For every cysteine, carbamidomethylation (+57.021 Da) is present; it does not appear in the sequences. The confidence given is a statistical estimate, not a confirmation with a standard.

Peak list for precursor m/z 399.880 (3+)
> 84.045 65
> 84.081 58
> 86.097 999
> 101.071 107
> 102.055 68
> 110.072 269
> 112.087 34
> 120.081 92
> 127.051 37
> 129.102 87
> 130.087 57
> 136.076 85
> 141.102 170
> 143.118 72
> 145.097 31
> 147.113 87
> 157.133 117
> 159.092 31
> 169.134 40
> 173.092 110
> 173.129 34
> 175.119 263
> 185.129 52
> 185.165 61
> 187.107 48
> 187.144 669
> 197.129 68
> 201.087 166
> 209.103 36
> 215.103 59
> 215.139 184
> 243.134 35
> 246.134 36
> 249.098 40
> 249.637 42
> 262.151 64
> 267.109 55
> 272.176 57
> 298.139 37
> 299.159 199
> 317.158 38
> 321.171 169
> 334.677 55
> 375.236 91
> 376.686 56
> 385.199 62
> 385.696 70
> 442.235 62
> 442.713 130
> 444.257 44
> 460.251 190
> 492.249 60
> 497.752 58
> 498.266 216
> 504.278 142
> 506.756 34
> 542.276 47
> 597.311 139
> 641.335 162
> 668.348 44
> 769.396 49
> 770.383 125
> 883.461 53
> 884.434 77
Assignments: y1 = 175.119; y4 = 460.251; y5 = 597.311; y5 2+ = 299.159; y6 = 668.348; y6 2+ = 334.677; y7 = 769.396; y7 2+ = 385.199; y8 2+ = 442.713; y9 2+ = 492.249; b2 = 215.139; y7-NH3 2+ = 376.686; b2-H2O = 197.129; a2 = 187.144; internal TA-CO = 145.097; internal TA = 173.092; internal VD-CO = 187.107; internal AH = 209.103; internal VD = 215.103; immonium L/I = 86.097; immonium H = 110.072; immonium R-NH3 = 112.087
Proposed sequence: TLVDTAHGIDR (high, 99%)
PTMs: none | Molecular formula: C50H84N16O18 | Calculated mass: 1196.6149 Da | Matched intensity: 54% | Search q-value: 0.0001 | Species: Caenorhabditis elegans | Observed mass: 1196.618 Da

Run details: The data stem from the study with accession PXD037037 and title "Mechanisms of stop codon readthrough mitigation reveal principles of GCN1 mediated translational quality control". The study's record names Caenorhabditis elegans and Homo sapiens. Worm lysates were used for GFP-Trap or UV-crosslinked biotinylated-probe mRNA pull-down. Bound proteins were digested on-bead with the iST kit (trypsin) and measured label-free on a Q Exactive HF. The proteins were cleaved with trypsin. Instrument: Q Exactive HF, HCD.